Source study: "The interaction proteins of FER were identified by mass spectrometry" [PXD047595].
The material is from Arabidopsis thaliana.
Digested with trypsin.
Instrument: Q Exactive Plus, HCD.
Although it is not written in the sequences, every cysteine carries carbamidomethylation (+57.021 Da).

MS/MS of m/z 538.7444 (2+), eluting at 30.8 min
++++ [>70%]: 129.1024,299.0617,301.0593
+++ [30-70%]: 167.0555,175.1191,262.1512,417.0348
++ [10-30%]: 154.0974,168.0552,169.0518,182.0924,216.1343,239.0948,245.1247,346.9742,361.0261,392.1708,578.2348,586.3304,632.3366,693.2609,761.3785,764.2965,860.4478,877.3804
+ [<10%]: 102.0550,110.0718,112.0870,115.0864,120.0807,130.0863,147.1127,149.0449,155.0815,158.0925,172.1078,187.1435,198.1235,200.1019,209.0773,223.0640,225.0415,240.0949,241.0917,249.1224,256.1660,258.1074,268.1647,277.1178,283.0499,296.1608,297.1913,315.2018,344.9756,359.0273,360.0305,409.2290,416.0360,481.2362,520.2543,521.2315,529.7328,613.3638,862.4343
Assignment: QALADGEGCR
Confidence: 99%
PTMs: only the fixed ones
Chemical formula: C41H69N15O17S
Monoisotopic mass: 1075.4717 Da
Error: +2.4 ppm
Explained intensity: 18%
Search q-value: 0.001
Observed mass: 1075.474 Da
Identified fragments: E immonium 102.06, R-NH3 immonium 112.09, y1-NH3 158.09, a2 172.11, y1 175.12, b2-H2O 182.09, b2 200.10, b3-NH3 296.16, y3 392.17, b5-H2O 481.24, parent-H2O++ 529.73, y5 578.23, y6 693.26, y7 764.30, y8 877.38